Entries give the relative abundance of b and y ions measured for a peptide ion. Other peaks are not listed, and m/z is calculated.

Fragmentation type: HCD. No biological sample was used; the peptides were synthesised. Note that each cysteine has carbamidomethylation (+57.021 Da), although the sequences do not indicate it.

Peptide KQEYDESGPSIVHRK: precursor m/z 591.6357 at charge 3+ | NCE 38
147.11; 7 y1
220.64; 8 y3(2+)
257.16; 10 b2
270.17; 10 y4(2+)
303.21; 23 y2
326.72; 5 y5(2+)
332.65; 2 b5(2+)
370.23; 6 y6(2+)
386.20; 11 b3
397.17; 1 b6(2+)
418.76; 31 y7(2+)
440.27; 72 y3
447.27; 17 y8(2+)
490.79; 11 y9(2+)
539.34; 100 y4
549.27; 8 b4
555.31; 6 y10(2+)
612.82; 6 y11(2+)
652.43; 36 y5
664.29; 24 b5
694.35; 6 y12(2+)
739.46; 60 y6
758.87; 6 y13(2+)
793.34; 11 b6
813.90; 6 b14(2+)
822.90; 4 y14(2+)
836.51; 34 y7
880.37; 5 b7
893.53; 26 y8
937.39; 21 b8
980.56; 18 y9
1109.61; 7 y10
1121.47; 6 b10
1224.63; 5 y11
1234.56; 2 b11
1387.70; 5 y12

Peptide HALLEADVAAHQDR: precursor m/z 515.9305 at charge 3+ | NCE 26
175.12; 23 y1
209.10; 86 b2
278.14; 35 y4(2+)
282.66; 2 b5(2+)
290.15; 7 y2
313.65; 30 y5(2+)
318.18; 5 b6(2+)
322.19; 18 b3
349.17; 41 y6(2+)
375.69; 13 b7(2+)
398.71; 73 y7(2+)
418.20; 34 y3
425.23; 26 b8(2+)
435.27; 17 b4
456.22; 8 y8(2+)
460.75; 17 b9(2+)
491.74; 22 y9(2+)
496.26; 1 b10(2+)
555.26; 70 y4
556.26; 36 y10(2+)
564.31; 24 b5
564.79; 9 b11(2+)
612.80; 46 y11(2+)
626.30; 70 y5
628.82; 4 b12(2+)
635.35; 12 b6
669.34; 99 y12(2+)
686.34; 15 b13(2+)
697.34; 70 y6
704.86; 53 y13(2+)
750.38; 100 b7
796.41; 11 y7
849.45; 24 b8
911.43; 10 y8
920.48; 11 b9
982.47; 8 y9
991.52; 11 b10
1111.51; 8 y10
1224.60; 2 y11

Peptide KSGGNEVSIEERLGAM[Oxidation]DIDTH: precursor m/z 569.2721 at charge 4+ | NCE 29
156.08; 36 y1
216.13; 1 b2
257.12; 23 y2
287.14; 9 b6(2+)
330.18; 1 b4
336.67; 4 b7(2+)
372.15; 10 y3
374.15; 2 y6(2+)
380.19; 10 b8(2+)
444.22; 9 b5
485.24; 7 y4
505.91; 3 y13(3+)
534.92; 1 y14(3+)
572.77; 5 y10(2+)
573.26; 99 b6
600.26; 6 y5
637.30; 25 y11(2+)
643.82; 2 b12(2+)
672.33; 19 b7
673.32; 6 b19(3+)
701.82; 82 y12(2+)
758.36; 29 y13(2+)
759.36; 27 b8
764.39; 4 b15(2+)
801.88; 100 y14(2+)
851.41; 3 y15(2+)
872.45; 3 b9
875.36; 2 y8
895.42; 2 b17(2+)

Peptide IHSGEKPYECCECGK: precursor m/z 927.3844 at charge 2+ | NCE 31
204.13; 6 y2
251.15; 72 b2
338.18; 24 b3
364.16; 28 y3
493.21; 5 y4
524.25; 30 b5
652.34; 37 b6
653.24; 5 y5
758.80; 5 y12(2+)
802.31; 64 y13(2+)
813.27; 18 y6
825.82; 6 b13(2+)
870.84; 72 y14(2+)
942.31; 15 y7
1041.50; 6 b9
1105.37; 6 y8
1202.43; 100 y9
1330.52; 22 y10
1490.60; 13 b12
1516.59; 19 y12
1603.62; 40 y13

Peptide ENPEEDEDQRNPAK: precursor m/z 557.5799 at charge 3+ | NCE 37
147.11; 40 y1
218.15; 7 y2
244.09; 23 b2
315.20; 36 y3
357.21; 59 y6(2+)
414.72; 6 y7(2+)
429.25; 8 y4
479.24; 24 y8(2+)
536.75; 25 y9(2+)
585.35; 14 y5
601.28; 51 y10(2+)
665.80; 68 y11(2+)
713.41; 45 y6
714.32; 100 y12(2+)
828.43; 15 y7
957.47; 18 y8
1072.50; 21 y9
1201.54; 23 y10
1330.59; 12 y11

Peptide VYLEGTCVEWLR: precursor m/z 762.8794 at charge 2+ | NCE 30
175.12; 9 y1
263.14; 88 b2
288.20; 9 y2
376.22; 16 b3
431.72; 2 y6(2+)
474.28; 17 y3
482.24; 1 y7(2+)
505.27; 4 b4
575.27; 2 y9(2+)
603.32; 19 y4
631.81; 8 y10(2+)
663.33; 1 b6
702.39; 12 y5
713.35; 2 y11(2+)
862.42; 25 y6
963.47; 18 y7
1020.49; 100 y8
1149.54; 79 y9
1262.62; 57 y10
1425.68; 4 y11

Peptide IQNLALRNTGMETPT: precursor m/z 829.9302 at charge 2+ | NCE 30
120.07; 1 y1
217.12; 100 y2
242.15; 14 b2
318.17; 13 y3
356.19; 11 b3
469.28; 3 b4
512.80; 1 b9(2+)
540.31; 2 b5
541.31; 2 b10(2+)
606.83; 2 b11(2+)
653.40; 1 b6
671.35; 2 b12(2+)
721.87; 2 b13(2+)
770.40; 1 b14(2+)
809.50; 3 b7
923.54; 2 b8
1006.46; 3 y9
1024.59; 3 b9
1081.61; 4 b10
1119.55; 3 y10
1190.58; 5 y11
1212.65; 7 b11
1303.67; 2 y12
1341.69; 19 b12
1417.71; 6 y13
1442.74; 28 b13

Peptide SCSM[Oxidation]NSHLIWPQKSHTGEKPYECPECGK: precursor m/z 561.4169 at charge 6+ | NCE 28
147.11; 15 y1
204.13; 15 y2
248.07; 39 b2
295.63; 25 y5(2+)
364.16; 44 y3
375.65; 11 y6(2+)
410.64; 6 b7(2+)
467.18; 11 b8(2+)
493.21; 19 y4
529.25; 12 b13(3+)
564.58; 6 y14(3+)
570.23; 18 y9(2+)
590.26; 100 y5
636.29; 10 y16(3+)
678.97; 6 y17(3+)
711.32; 85 y18(3+)
727.31; 15 y12(2+)
742.35; 6 b19(3+)
773.35; 23 y19(3+)
777.83; 12 y13(2+)
793.37; 12 b13(2+)
811.04; 6 y20(3+)
846.36; 12 y14(2+)
879.33; 7 y7
889.88; 9 y15(2+)
953.92; 9 y16(2+)
1046.44; 9 b9
1066.48; 11 y18(2+)
1139.45; 15 y9

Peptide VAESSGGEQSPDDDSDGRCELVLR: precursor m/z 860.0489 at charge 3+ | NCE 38
171.11; 99 b2
175.12; 88 y1
288.20; 23 y2
300.16; 16 b3
387.27; 9 y3
500.36; 24 y4
501.78; 100 y8(2+)
602.81; 79 y10(2+)
660.32; 85 y11(2+)
717.84; 99 y12(2+)
775.35; 16 y13(2+)
789.43; 18 y6
823.88; 88 y14(2+)
867.39; 74 y15(2+)
931.42; 12 y16(2+)
995.94; 16 y17(2+)
1002.55; 30 y8
1024.45; 20 y18(2+)
1052.96; 49 y19(2+)
1096.48; 40 y20(2+)
1140.00; 23 y21(2+)

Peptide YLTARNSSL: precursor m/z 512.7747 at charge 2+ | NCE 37
132.10; 7 y1
219.13; 4 y2
277.15; 9 b2
306.17; 1 y3
360.20; 1 b6(2+)
378.20; 1 b3
420.21; 1 y4
447.23; 1 b8(2+)
576.31; 5 y5
605.34; 1 b5
647.35; 16 y6
719.38; 1 b6
748.39; 100 y7
806.42; 1 b7
861.48; 17 y8
893.45; 2 b8

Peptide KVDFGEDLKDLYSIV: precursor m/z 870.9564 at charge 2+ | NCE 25
118.09; 1 y1
228.17; 6 b2
231.17; 10 y2
318.20; 5 y3
343.20; 19 b3
481.27; 7 y4
490.27; 7 b4
547.29; 3 b5
574.29; 10 b10(2+)
594.35; 3 y5
630.83; 10 b11(2+)
676.33; 10 b6
712.36; 31 b12(2+)
755.87; 48 b13(2+)
791.36; 14 b7
812.42; 100 b14(2+)
837.47; 4 y7
904.44; 17 b8
950.56; 8 y8
1032.54; 8 b9
1065.58; 3 y9
1147.56; 7 b10
1194.63; 2 y10
1251.65; 4 y11
1260.65; 12 b11
1398.72; 7 y12
1423.71; 9 b12
1510.74; 4 b13
1513.74; 7 y13
1612.81; 2 y14

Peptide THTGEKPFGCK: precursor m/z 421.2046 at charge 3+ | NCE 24
147.11; 5 y1
239.11; 64 b2
304.65; 68 y5(2+)
307.14; 5 y2
327.66; 1 b6(2+)
340.16; 9 b3
364.16; 17 y3
368.69; 4 y6(2+)
376.19; 3 b7(2+)
397.18; 3 b4
433.22; 2 y7(2+)
449.72; 1 b8(2+)
461.73; 17 y8(2+)
478.24; 1 b9(2+)
511.23; 24 y4
512.25; 100 y9(2+)
526.23; 17 b5
558.25; 5 b10(2+)
580.78; 6 y10(2+)
608.29; 50 y5
654.32; 8 b6
736.38; 4 y6
865.42; 1 y7
922.45; 2 y8

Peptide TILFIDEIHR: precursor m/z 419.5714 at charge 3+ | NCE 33
156.59; 1 y2(2+)
175.12; 31 y1
213.13; 1 y3(2+)
215.14; 32 b2
277.66; 1 y4(2+)
312.18; 20 y2
328.22; 4 b3
335.17; 5 y5(2+)
391.71; 10 y6(2+)
425.26; 23 y3
465.25; 9 y7(2+)
475.29; 1 b4
521.79; 2 y8(2+)
554.30; 43 y4
669.33; 100 y5
703.40; 1 b6
782.42; 76 y6
929.48; 21 y7
1042.57; 1 y8

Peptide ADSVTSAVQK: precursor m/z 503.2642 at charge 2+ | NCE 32
147.11; 30 y1
187.07; 40 b2
274.10; 16 b3
275.17; 17 y2
374.24; 9 y3
532.31; 24 y5
633.36; 100 y6
732.43; 20 y7
819.46; 31 y8